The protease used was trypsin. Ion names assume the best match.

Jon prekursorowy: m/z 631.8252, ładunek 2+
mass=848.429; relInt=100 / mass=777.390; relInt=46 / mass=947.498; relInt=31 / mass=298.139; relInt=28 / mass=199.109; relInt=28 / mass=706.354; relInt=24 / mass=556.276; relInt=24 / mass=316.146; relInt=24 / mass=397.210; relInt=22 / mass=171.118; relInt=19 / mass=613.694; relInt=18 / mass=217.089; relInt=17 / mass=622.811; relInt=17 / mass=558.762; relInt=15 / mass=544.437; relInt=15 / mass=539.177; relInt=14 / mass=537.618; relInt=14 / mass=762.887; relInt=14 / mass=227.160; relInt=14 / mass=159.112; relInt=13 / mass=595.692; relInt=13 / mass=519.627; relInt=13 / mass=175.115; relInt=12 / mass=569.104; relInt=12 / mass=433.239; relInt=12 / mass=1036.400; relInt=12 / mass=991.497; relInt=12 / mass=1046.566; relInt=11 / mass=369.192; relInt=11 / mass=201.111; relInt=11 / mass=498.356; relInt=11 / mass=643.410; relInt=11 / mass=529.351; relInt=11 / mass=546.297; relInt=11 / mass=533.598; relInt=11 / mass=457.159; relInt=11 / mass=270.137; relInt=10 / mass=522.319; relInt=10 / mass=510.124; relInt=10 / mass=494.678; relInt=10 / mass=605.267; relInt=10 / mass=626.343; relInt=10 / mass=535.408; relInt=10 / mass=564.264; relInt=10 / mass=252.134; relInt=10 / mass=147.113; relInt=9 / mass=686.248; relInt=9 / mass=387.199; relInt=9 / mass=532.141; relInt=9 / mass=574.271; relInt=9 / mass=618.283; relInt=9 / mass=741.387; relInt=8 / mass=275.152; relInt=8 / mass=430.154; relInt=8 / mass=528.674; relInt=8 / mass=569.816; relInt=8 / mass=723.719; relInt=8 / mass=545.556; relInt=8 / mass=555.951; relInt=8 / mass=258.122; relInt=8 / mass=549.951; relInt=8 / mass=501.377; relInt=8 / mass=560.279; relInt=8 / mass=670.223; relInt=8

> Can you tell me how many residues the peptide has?
It contains 12 residues.

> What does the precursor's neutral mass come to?
M = (m/z − 1.00728) × 2 = 1261.636 Da.

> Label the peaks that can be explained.
- y1, 147.113
- y4, 433.239
- y6, 706.354
- y7, 777.390
- y8, 848.429
- y9, 947.498
- y10, 1046.566
- b3, 316.146
- b3-18, 298.139
- b4-18, 397.210

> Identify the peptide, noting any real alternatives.
ESVVAAC[+57.0215]LSAQK, confident, 99%

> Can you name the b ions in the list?
b3.

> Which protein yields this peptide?
Uncharacterized protein (TGME49_228150, S8F1C5), residues 1535 to 1546.